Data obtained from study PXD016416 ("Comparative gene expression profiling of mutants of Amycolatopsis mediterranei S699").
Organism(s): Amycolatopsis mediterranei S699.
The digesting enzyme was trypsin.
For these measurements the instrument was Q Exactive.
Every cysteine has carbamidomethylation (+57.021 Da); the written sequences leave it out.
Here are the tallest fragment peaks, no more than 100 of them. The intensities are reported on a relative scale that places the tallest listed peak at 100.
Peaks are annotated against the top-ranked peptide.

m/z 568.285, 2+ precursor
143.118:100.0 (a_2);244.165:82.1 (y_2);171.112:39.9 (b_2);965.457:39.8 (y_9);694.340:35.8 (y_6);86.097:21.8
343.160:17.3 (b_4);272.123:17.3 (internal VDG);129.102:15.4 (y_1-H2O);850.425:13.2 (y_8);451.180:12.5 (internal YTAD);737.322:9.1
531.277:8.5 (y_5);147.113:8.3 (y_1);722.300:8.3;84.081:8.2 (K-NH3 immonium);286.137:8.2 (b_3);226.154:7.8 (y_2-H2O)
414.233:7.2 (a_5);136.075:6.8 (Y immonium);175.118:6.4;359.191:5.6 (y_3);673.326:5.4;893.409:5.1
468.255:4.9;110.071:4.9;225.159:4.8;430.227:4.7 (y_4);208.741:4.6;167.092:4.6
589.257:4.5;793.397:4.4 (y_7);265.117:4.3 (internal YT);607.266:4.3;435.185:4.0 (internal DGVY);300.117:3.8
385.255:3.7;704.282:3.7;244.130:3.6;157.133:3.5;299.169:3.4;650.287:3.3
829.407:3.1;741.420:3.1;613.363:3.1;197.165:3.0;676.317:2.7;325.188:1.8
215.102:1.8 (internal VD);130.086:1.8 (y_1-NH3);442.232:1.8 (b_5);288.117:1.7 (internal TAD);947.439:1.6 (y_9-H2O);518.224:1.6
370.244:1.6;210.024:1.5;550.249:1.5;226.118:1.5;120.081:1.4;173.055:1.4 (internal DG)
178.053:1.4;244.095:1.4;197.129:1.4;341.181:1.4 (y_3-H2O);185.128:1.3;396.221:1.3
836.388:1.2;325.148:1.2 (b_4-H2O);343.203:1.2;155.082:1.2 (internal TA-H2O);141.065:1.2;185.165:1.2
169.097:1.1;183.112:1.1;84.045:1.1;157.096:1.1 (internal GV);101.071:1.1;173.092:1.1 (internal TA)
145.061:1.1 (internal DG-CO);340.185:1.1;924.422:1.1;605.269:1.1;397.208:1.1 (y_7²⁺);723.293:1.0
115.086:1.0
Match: AVDGVYTADPK
Confidence: 0.99
Modifications: none; Elemental formula: C50H78N12O18; Share of listed intensity explained: 74%; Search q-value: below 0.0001; Source protein: Uridylate kinase (pyrH, A0A9R0U7B0)